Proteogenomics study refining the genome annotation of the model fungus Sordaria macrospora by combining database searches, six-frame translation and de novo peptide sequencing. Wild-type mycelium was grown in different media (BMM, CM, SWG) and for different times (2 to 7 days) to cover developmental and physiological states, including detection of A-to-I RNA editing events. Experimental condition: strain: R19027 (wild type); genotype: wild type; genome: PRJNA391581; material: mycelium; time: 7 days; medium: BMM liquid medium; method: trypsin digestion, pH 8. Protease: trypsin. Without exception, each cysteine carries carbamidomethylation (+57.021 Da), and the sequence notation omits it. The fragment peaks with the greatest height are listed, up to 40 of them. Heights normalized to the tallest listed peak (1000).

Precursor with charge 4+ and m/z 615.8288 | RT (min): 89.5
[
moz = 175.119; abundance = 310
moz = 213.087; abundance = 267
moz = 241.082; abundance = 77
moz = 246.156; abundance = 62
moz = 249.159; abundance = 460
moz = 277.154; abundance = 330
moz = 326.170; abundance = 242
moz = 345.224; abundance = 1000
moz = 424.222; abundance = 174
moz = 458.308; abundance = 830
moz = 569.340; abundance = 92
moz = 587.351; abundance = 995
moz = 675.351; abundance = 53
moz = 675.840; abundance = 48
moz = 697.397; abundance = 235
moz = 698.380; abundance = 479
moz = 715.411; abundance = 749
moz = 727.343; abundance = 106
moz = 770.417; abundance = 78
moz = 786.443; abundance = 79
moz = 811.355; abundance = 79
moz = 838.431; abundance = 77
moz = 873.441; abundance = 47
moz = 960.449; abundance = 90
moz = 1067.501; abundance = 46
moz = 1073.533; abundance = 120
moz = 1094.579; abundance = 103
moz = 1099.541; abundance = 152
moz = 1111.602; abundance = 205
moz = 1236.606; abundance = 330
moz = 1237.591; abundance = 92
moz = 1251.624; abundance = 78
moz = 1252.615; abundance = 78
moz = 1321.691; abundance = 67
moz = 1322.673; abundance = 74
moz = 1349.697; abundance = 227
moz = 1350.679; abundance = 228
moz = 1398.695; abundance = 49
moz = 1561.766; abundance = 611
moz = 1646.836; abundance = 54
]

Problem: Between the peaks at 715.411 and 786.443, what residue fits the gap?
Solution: The difference is 71.032, which corresponds to alanine (A), residue mass 71.037.

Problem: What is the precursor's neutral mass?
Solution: Using (m/z − 1.00728) × 4, the mass is 2459.286 Da.

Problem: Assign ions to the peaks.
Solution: 175.119 y1 +R, 345.224 y3 +GI, 458.308 y4 +L, 587.351 y5 +E, 715.411 y6 +Q, 786.443 y7 +A, 1111.602 y10 +PDL, 277.154 b2 +IY, 424.222 b3 +F, 770.417 b6 +AKF, 1099.541 b9 +DVD, 1236.606 b10 +H, 1349.697 b11 +L, 675.351 b11^2, 1561.766 b13 +PD, 873.441 b15^2 +LA, 569.340 y5-H2O, 697.397 y6-H2O, 698.380 y6-NH3, 1094.579 y10-NH3, 249.159 a2, 1321.691 a11, 213.087 int(PD), 326.170 int(LPD)

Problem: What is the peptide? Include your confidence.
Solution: IYFAKFDVDHLPDLAQELGIR
Certainty: 99%

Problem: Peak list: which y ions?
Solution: y1, y3, y4, y5, y6, y7 and y10.

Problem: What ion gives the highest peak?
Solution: m/z 345.224 represents y3, namely the last 3 residues (GIR), charge 1+.